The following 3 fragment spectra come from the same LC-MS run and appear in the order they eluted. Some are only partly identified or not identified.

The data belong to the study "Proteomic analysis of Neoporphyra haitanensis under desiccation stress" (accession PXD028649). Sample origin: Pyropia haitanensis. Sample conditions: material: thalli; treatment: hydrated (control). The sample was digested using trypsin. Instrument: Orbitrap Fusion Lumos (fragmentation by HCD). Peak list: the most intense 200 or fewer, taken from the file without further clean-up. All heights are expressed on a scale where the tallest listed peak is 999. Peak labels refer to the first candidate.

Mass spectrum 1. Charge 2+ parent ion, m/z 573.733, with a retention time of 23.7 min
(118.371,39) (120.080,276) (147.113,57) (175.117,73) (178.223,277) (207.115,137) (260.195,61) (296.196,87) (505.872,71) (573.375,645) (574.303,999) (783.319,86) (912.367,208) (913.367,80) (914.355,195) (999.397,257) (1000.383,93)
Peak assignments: y7 (783.319), y8 +E (912.367), y9 +S (999.397), b8 (914.355), a2 (207.115), imm F (120.080), y8 isotope (913.367)
Sequences that fit:
1. FSEAEVNDVD and a sodium ion in place of a proton (+21.982 Da), position not fixed by the fragments	low

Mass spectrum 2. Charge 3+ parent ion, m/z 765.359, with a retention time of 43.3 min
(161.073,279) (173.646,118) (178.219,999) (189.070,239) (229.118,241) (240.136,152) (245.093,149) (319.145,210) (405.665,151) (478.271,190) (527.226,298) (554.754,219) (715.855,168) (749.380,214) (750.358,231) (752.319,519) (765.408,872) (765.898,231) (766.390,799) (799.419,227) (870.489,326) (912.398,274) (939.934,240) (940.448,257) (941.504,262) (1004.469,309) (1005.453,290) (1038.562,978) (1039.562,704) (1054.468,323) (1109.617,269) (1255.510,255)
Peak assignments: y6 (799.419), y7 +A (870.489), y8 +A (941.504), y9 +P (1038.562), y10 +A (1109.617), b8 (752.319), b11++ +PM(+15.99)G (527.226), b13 +MA (1255.510), internal APA (240.136), y9 isotope (1039.562)
Sequences that fit:
1. ANSGHPGMPM(+15.99)GMAPAAYTLFQK isolated at M+1	low
2. ANSGHPGMPMGM(+15.99)APAAYTLFQK isolated at M+1	very low

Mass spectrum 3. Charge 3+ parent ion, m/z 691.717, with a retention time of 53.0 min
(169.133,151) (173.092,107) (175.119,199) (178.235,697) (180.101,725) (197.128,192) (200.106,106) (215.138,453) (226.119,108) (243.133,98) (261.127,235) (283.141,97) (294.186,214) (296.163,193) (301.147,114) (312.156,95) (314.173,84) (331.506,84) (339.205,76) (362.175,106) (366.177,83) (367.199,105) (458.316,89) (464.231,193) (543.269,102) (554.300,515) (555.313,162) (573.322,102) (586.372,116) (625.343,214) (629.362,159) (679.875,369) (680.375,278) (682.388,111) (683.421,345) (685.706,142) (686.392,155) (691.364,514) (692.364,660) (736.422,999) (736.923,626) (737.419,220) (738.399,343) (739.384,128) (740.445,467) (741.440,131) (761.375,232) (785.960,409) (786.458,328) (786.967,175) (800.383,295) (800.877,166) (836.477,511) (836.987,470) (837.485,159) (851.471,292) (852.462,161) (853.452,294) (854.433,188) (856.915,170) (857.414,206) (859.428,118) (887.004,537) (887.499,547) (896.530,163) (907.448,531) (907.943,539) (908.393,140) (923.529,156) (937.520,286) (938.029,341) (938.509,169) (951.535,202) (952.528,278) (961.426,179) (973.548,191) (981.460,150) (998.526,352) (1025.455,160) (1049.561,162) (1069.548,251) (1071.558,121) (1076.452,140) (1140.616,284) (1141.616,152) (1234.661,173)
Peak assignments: y1 +R (175.119), y4 +IIG (458.316), y6 +GA (586.372), y7 +P (683.421), y8 +G (740.445), y10 +GV (896.530), y13++ +LPE(+21.98) (629.362), y14++ +T (679.875), y15++ +I (736.422), y16++ +V (785.960), y17++ +T (836.477), y18++ +T (887.004), y19++ +T (937.520), b3 +GAA (200.106), b4 +T (301.147), b4-H2O (283.141), p-H2O+++ (685.706), internal PGA (226.119), internal PGAI (339.205), y14++ isotope (680.375), y15++ isotope (736.923), y15++ 2nd isotope (737.419), y16++ isotope (786.458), y17++ isotope (836.987), y17++ 2nd isotope (837.485), y18++ isotope (887.499), y19++ isotope (938.029)
Sequences that fit:
1. GAATTTVITLPEGVGPGAIIGR, carrying a sodium ion in place of a proton (+21.982 Da) at an undetermined site	high